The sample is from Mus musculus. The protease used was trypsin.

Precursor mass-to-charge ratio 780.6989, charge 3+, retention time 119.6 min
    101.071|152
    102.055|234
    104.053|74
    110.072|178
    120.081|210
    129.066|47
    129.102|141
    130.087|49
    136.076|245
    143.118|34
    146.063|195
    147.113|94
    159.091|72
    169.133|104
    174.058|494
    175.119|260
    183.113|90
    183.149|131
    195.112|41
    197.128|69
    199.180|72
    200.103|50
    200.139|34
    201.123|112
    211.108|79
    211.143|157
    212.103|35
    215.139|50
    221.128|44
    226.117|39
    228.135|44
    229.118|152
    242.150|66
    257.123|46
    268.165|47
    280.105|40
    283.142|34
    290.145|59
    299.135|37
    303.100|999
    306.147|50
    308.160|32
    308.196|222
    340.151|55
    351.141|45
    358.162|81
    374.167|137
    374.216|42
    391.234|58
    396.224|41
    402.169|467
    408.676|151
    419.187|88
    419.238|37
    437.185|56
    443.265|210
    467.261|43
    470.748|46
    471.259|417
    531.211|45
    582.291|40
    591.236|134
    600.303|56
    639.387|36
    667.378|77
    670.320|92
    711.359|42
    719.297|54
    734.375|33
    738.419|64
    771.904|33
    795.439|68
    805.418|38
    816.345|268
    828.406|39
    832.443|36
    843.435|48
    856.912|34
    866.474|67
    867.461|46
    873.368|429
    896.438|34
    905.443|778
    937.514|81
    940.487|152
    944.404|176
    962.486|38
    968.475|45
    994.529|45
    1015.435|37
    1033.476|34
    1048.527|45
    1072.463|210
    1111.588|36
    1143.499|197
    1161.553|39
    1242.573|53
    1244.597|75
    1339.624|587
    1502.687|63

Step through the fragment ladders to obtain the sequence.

The 3+ precursor ion, m/z 780.6989, has neutral mass 2339.075 Da.

y ladder from the C-terminus, baseline water + proton = 19.018:
y1 175.119: +156.101 = R
y2 290.145: +115.026 = D
y3 419.187: +129.042 = E
y5 591.236: +172.049 = perhaps D + G (order unknown)
y6 719.297: +128.061 = Q
y7 816.345: +97.048 = P
y8 873.368: +57.023 = G
y9 944.404: +71.036 = A
y10 1015.435: +71.031 = A
y11 1072.463: +57.028 = G
y12 1143.499: +71.036 = A
y13 1242.573: +99.074 = V
y14 1339.624: +97.051 = P
y15 1502.687: +163.063 = Y
From the final y ion to the whole peptide (MH+): 837.40 = a stretch of undetermined residues

Start at 1.007 (a proton) and follow the b series from the N-terminus:
b1 174.058: +173.051 = M with the terminal +42.01
b2 303.100: +129.042 = E
b3 402.169: +99.069 = V
b4 531.211: +129.042 = E

b 531.211 plus y 1502.687 differs from the neutral mass plus two protons by 307.19 = a stretch of undetermined residues

Reading, N- to C-terminus: (+42.01)-MEVE[gap 307.19]YPVAGAAGPQ[gap 172.049]EDR (unresolved stretches are given as masses).

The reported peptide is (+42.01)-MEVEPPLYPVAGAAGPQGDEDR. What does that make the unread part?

Gap 307.19 -> PPL (307.190)
Gap 172.049 -> GD (172.048)
Its calculated mass is 2339.074 Da, and the precursor gives 2339.075.

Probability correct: 0.99
Interpreted peaks: {"immonium Q": 101.071, "immonium E": 102.055, "immonium M": 104.053, "AG internal": 129.066, "immonium Y": 136.076, "a1": 146.063, "PV-CO internal": 169.133, "b1": 174.058, "y1": 175.119, "PL-CO internal": 183.149, "PP internal": 195.112, "PV internal": 197.128, "AGA internal": 200.103, "EV-CO internal": 201.123, "EV-H2O internal": 211.108, "PL internal": 211.143, "PQ internal": 226.117, "VAG internal": 228.135, "EV internal": 229.118, "GAAG internal": 257.123, "PVA internal": 268.165, "GPQ internal": 283.142, "y2": 290.145, "b2": 303.100, "PPL internal": 308.196, "EVE-H2O internal": 340.151, "EVE internal": 358.162, "PVAGA internal": 396.224, "b3": 402.169, "y7 2+": 408.676, "y3": 419.187, "y8 2+": 437.185, "PVAGAA internal": 467.261, "PPLY internal": 471.259, "b4": 531.211, "y5": 591.236, "PPLYPV internal": 667.378, "y14 2+": 670.320, "y6": 719.297, "y7": 816.345, "y17 2+": 856.912, "y8": 873.368, "y18-H2O 2+": 896.438, "y18 2+": 905.443, "y9": 944.404, "y10": 1015.435, "y11": 1072.463, "y12": 1143.499, "y13": 1242.573, "y14": 1339.624, "y15": 1502.687}